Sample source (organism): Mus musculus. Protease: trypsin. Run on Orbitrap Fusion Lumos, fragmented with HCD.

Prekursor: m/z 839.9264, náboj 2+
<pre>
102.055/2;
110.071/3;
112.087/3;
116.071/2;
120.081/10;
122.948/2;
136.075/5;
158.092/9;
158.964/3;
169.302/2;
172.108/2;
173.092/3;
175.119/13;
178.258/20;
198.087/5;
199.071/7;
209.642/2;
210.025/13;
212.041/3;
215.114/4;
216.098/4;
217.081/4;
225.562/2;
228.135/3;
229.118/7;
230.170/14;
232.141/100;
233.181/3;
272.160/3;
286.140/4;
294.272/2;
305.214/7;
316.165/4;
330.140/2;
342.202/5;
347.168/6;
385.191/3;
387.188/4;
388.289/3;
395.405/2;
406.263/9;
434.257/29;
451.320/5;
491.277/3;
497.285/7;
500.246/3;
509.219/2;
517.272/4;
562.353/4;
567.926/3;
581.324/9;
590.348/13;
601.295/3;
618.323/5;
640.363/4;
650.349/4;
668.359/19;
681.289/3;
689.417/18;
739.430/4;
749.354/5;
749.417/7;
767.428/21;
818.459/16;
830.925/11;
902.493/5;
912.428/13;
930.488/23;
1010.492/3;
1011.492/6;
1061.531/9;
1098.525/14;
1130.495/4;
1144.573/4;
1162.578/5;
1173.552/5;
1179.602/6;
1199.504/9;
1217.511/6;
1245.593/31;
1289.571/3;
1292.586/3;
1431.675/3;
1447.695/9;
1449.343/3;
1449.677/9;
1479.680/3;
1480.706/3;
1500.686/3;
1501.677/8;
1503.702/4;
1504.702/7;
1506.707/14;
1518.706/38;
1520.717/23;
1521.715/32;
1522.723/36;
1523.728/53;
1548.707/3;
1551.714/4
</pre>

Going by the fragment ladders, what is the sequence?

The neutral mass of the precursor (m/z 839.9264, 2+) is 1677.838 Da.

y series, read from the C-terminus, starting from water plus a proton (19.018):
y1 175.119: +156.101 = R
y2 232.141: +57.022 = G
y3 347.168: +115.027 = D
y? 517.272: +170.104 = a gap that could be A + V, or G + L/I
y? 618.323: +101.051 = T
y? 749.354: +131.031 = M
y? 912.428: +163.074 = Y
y? 1011.492: +99.064 = V
y? 1098.525: +87.033 = S
y? 1245.593: +147.068 = F
Delta (MH+ - last y): 433.25 = E with the terminal +304.21

From the N-terminus, the b series, with one proton (1.007) as its origin:
b1 434.257: +433.250 = E with the terminal +304.21
b2 581.324: +147.067 = F
b3 668.359: +87.035 = S
b4 767.428: +99.069 = V
b5 930.488: +163.060 = Y
b6 1061.531: +131.043 = M
b7 1162.578: +101.047 = T

Partial sequence: (tmtpro)-EFSVYMT(170.104 Da)DGR.

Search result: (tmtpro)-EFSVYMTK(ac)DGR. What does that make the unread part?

170.104: K(ac), 170.106 by calculation
The whole peptide comes to 1677.836 Da, against 1677.838 measured.

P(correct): 90%
Annotation: y1 at 175.119; y2 at 232.141; y3 at 347.168; y4 at 517.272; y5 at 618.323; y6 at 749.354; y7 at 912.428; y8 at 1011.492; y9 at 1098.525; y10 at 1245.593; b1 at 434.257; b2 at 581.324; b3 at 668.359; b4 at 767.428; b5 at 930.488; b6 at 1061.531; b7 at 1162.578; y1-NH3 at 158.092; y2-NH3 at 215.114; y3-NH3 at 330.140; y4-NH3 at 500.246; y5-NH3 at 601.295; b3-H2O at 650.349; b4-H2O at 749.417; b7-H2O at 1144.573; a1 at 406.263; a3 at 640.363; a4 at 739.430; a5 at 902.493; prec-H2O^2+ at 830.925; TK(ac) internal at 272.160; K(ac)D internal at 286.140; TK(ac)D internal at 387.188; imm(E) at 102.055; imm(R-NH3) at 112.087; imm(F) at 120.081; imm(Y) at 136.075; tag ion at 305.214